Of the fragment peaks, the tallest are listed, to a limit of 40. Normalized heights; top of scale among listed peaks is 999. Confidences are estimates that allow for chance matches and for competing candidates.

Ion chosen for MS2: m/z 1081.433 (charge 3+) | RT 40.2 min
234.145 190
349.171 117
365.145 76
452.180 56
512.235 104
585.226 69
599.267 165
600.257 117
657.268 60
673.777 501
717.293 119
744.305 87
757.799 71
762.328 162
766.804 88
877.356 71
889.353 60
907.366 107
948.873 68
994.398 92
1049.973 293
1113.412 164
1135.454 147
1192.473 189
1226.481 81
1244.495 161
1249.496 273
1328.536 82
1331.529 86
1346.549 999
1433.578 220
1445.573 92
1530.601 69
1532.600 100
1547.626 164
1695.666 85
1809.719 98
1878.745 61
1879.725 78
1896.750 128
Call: GYGHGQGSYSSYSNSYNSPGGGGGSDYSYDSK (confidence 99%)
Bonds covered: 21 of 31 | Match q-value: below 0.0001 | Protein's organism: Mus musculus | Order not shown by the fragments: G1-Q6, S11-Y12, G22-S25, S31-K32
Assigned peaks: [(234.145, "y2+"), (349.171, "y3+"), (365.145, "int YSN"), (452.180, "int SYSN"), (512.235, "y4+"), (599.267, "y5+"), (600.257, "b6+"), (657.268, "b7+"), (673.777, "y14++"), (717.293, "y15++"), (744.305, "b8+"), (757.799, "b15-H2O++"), (762.328, "y6+"), (766.804, "b15++"), (877.356, "y7+"), (889.353, "b9-H2O+"), (907.366, "b9+"), (948.873, "b18++"), (994.398, "b10+"), (1135.454, "y11+"), (1192.473, "y12+"), (1226.481, "b12-H2O+"), (1244.495, "b12+"), (1249.496, "y13+"), (1328.536, "y14-H2O+"), (1331.529, "b13+"), (1346.549, "y14+"), (1433.578, "y15+"), (1445.573, "b14+"), (1530.601, "y16-NH3+"), (1532.600, "b15+"), (1547.626, "y16+"), (1695.666, "b16+"), (1809.719, "b17+"), (1878.745, "b18-H2O+"), (1879.725, "b18-NH3+"), (1896.750, "b18+")]

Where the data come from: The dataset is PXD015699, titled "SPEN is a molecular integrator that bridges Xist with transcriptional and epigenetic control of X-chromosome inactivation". Sample organism: Mus musculus. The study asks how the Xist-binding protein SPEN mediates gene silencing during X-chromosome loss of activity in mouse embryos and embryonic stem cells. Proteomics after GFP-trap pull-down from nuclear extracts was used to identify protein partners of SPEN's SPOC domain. Experimental condition: material: nuclear extract; extract: GFP-trap immunoprecipitate. Proteins were cut into peptides with trypsin. Data were collected with HCD fragmentation on Q Exactive HF-X.